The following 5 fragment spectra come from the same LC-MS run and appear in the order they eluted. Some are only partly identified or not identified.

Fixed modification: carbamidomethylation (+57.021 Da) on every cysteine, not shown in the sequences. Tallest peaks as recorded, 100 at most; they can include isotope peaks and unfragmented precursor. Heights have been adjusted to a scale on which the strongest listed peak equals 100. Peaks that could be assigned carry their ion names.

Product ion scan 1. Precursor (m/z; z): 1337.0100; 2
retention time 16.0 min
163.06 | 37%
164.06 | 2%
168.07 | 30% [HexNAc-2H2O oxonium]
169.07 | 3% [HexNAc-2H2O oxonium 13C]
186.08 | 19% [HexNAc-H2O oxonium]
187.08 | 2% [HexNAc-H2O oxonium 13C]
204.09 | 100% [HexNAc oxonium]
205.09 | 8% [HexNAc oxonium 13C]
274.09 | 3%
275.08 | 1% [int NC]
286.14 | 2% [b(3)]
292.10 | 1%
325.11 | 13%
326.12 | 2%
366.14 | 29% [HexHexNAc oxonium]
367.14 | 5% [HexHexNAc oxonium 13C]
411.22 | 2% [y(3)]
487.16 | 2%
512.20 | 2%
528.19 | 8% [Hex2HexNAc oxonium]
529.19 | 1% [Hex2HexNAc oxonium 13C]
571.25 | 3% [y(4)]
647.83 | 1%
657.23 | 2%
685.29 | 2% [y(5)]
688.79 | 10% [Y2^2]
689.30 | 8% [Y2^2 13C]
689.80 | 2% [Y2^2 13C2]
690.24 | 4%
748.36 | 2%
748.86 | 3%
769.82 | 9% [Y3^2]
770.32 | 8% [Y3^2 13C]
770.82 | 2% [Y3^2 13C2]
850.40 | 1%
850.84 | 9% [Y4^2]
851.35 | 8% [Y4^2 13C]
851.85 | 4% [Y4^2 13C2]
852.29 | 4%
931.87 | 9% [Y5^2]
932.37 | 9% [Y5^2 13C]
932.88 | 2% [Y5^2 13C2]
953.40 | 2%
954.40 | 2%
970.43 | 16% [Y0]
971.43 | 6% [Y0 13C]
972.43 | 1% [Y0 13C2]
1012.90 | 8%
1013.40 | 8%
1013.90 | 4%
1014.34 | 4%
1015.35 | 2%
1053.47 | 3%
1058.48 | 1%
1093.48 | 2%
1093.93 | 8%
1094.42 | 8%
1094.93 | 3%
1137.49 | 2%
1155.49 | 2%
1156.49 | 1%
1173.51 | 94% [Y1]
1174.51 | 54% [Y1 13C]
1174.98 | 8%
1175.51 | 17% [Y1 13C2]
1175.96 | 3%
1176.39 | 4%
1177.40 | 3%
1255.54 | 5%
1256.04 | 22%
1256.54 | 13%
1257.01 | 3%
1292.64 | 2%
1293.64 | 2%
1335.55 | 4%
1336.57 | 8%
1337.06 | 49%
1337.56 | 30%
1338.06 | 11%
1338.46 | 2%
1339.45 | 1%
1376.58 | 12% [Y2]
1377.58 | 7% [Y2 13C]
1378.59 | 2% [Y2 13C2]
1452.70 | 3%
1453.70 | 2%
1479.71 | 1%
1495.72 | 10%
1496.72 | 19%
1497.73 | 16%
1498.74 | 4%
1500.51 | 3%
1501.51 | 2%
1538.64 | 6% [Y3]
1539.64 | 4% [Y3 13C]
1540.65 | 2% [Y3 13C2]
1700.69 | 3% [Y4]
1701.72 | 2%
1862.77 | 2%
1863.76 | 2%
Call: DAVNCTYK plus an N-glycan near 1703 Da; its composition is open (confidence 0.90)

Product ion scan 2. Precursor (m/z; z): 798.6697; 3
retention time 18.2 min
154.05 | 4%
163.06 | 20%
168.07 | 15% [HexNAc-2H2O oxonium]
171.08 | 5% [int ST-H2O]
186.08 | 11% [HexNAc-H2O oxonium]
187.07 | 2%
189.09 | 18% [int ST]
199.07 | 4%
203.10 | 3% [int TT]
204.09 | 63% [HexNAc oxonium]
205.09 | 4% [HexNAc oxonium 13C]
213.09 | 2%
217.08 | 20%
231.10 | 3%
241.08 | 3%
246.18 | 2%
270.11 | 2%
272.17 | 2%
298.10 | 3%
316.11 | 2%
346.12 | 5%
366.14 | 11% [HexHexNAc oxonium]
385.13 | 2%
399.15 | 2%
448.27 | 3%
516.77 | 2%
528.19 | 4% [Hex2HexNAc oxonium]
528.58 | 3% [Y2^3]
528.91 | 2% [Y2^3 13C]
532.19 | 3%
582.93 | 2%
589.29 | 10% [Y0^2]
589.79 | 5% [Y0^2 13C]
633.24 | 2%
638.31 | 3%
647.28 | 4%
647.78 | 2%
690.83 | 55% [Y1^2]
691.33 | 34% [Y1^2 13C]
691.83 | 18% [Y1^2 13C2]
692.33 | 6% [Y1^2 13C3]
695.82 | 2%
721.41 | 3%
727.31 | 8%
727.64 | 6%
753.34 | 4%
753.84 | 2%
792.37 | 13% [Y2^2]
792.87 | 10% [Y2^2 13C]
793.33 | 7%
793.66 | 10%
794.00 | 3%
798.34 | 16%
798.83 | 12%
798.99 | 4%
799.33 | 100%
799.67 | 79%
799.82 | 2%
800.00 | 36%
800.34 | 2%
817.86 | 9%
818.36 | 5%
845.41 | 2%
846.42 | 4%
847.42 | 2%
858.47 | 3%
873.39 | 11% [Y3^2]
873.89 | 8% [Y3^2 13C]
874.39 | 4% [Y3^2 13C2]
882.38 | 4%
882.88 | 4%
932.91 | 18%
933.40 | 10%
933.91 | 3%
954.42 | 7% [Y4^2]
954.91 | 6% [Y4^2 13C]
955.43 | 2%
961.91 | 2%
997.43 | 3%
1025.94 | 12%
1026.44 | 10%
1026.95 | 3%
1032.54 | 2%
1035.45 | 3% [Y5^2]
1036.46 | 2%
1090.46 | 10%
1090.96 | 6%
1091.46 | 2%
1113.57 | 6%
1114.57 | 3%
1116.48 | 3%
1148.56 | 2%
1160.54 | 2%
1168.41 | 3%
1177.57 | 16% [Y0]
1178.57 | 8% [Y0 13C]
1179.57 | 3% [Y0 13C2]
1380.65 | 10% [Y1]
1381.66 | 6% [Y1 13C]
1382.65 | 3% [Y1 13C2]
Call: N[+1216.4229]STTLVM[+15.9949]HMK (confidence 0.90)

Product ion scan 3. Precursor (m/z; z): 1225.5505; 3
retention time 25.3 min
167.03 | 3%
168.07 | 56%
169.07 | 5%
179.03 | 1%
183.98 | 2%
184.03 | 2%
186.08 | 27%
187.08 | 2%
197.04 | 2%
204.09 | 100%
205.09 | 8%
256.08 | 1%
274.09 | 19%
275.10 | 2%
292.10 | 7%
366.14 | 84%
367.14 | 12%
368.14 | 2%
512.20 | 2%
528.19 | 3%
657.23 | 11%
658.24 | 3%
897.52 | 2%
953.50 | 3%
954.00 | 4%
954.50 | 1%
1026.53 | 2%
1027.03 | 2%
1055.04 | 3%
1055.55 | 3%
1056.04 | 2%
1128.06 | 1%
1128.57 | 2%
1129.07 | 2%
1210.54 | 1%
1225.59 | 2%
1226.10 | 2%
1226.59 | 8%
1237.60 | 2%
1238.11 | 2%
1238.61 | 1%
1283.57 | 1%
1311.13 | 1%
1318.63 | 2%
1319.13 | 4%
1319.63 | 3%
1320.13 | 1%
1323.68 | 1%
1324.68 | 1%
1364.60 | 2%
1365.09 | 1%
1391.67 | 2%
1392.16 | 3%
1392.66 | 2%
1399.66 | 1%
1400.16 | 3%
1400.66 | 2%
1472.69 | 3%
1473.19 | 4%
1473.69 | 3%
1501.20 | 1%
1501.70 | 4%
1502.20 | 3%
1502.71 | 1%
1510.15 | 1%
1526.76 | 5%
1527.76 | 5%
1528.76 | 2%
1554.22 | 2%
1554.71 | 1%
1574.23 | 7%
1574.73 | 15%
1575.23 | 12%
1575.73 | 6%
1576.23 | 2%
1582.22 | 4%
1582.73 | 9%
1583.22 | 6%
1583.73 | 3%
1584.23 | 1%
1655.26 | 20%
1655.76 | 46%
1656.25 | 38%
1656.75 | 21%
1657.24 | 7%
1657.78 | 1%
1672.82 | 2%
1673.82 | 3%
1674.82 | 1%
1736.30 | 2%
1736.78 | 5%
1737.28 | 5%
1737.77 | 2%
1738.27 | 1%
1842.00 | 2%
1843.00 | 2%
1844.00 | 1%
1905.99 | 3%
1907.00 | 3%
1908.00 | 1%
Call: not identified

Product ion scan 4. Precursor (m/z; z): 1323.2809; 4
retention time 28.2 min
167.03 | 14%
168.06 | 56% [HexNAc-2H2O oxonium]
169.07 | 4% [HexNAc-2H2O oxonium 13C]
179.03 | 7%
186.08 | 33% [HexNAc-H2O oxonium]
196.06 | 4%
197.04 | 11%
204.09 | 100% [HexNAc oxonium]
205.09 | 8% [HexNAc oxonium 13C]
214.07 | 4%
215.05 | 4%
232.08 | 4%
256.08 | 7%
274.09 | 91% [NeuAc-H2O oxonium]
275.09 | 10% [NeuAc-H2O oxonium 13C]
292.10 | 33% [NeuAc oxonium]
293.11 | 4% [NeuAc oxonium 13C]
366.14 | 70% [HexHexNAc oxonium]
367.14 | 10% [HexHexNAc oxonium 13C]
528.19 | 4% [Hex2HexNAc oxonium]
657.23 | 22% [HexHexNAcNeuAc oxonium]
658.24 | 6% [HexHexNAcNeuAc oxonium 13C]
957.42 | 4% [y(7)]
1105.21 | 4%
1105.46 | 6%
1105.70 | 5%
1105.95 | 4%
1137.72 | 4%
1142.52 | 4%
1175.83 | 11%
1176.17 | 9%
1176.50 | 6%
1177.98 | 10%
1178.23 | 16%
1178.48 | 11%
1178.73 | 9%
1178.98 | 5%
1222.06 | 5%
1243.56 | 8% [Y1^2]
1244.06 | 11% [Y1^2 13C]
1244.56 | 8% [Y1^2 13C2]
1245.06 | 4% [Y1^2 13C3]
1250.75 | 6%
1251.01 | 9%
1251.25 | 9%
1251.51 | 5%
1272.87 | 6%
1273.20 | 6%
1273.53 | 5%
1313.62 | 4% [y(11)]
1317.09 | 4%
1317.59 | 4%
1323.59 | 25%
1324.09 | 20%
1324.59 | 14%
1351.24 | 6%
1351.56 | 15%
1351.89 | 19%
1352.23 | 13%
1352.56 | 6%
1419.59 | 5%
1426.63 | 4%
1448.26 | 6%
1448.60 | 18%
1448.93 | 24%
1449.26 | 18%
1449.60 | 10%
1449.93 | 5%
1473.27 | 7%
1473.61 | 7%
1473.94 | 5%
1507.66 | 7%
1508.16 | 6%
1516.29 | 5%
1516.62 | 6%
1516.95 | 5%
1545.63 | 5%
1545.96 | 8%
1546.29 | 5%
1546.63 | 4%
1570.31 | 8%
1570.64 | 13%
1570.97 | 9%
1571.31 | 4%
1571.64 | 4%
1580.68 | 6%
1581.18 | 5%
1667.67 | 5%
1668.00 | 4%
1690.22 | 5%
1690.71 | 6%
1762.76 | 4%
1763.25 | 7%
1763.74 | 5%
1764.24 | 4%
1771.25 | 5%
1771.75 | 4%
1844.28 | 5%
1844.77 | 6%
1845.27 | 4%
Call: WPAEKEN[+3007.0580]DTGVVHQVEECR (confidence 0.90)

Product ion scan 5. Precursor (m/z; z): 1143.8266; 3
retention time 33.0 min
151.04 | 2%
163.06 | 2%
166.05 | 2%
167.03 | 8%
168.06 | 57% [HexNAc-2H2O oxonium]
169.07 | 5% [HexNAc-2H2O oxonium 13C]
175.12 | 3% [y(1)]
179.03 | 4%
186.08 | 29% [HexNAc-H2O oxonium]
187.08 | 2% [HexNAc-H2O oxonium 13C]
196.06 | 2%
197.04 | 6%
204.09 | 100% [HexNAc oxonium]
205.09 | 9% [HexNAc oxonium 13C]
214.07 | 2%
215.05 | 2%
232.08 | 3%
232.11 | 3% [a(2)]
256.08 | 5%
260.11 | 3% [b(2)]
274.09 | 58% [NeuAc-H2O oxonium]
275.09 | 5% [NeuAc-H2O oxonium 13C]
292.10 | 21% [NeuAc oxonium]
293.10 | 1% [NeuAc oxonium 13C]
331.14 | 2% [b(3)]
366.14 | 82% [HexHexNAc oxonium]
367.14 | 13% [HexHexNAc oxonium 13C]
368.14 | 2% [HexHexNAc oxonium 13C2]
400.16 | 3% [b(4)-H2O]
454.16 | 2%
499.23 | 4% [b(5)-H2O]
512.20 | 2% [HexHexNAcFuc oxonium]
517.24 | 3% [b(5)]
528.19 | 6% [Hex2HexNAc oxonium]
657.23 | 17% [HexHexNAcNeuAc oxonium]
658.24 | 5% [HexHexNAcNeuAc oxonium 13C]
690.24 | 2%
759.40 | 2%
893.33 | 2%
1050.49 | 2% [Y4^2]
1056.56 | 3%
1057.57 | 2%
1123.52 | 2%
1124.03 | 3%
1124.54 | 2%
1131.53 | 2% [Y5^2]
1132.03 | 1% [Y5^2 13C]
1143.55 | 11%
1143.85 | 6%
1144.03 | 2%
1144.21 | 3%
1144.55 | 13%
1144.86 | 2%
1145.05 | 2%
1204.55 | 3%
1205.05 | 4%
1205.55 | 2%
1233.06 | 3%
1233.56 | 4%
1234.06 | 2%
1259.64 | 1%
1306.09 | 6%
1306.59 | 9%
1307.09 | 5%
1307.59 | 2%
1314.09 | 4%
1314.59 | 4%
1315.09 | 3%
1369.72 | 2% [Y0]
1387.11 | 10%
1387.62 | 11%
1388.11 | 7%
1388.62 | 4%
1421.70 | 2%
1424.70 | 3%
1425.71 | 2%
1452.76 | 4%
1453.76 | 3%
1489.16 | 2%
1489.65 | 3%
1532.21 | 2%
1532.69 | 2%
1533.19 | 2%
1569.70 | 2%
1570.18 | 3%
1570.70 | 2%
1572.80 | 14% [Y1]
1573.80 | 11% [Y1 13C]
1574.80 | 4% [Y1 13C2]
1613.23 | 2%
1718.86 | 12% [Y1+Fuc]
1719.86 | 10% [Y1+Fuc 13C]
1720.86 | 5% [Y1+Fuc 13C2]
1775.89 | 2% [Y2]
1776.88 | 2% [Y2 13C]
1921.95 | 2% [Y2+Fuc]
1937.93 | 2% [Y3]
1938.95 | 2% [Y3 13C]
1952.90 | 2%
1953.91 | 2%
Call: CVASVPSIPGLN[+2059.7349]R (confidence 0.90)

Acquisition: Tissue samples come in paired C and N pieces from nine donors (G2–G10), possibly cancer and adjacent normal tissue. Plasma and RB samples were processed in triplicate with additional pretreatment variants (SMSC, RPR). Cleavage enzyme: trypsin. Fragmentation used: HCD.